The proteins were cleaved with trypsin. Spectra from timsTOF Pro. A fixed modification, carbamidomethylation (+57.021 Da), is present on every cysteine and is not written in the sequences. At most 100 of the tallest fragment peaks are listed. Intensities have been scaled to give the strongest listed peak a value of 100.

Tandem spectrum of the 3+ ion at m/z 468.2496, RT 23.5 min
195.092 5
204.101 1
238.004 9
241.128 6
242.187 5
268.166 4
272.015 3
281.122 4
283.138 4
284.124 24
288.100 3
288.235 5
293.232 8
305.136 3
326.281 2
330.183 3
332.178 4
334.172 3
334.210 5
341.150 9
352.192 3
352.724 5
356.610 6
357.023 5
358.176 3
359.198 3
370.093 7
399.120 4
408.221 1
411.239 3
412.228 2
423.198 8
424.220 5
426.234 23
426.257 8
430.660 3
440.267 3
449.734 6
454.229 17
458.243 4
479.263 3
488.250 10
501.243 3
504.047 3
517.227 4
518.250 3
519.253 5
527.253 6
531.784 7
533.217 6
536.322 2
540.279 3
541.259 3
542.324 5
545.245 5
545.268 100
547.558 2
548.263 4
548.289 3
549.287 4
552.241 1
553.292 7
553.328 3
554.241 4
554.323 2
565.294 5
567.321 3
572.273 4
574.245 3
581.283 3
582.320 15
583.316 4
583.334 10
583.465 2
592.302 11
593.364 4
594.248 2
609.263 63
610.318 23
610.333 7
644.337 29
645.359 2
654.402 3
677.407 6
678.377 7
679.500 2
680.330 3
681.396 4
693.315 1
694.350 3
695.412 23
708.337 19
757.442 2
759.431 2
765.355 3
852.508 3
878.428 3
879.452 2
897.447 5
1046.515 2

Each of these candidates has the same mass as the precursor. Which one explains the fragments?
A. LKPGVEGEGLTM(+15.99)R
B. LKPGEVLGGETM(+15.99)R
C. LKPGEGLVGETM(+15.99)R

Candidate C. Matching b and y ions: 4 for A, 8 for B and 11 for C.

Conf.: 99%
Marked peaks:
m/z 242.187: b2
m/z 284.124: internal PGE
m/z 305.136: y5(2+)
m/z 423.198: y3
m/z 426.257: b9(2+)
m/z 454.229: internal PGEGL
m/z 545.268: y5-64
m/z 552.241: y4
m/z 565.294: b6-17
m/z 572.273: y11-18(2+)
m/z 581.283: y11(2+)
m/z 582.320: b6
m/z 609.263: y5
m/z 644.337: y6-64
m/z 677.407: b7-18
m/z 678.377: b7-17
m/z 695.412: b7
m/z 708.337: y6
m/z 878.428: y8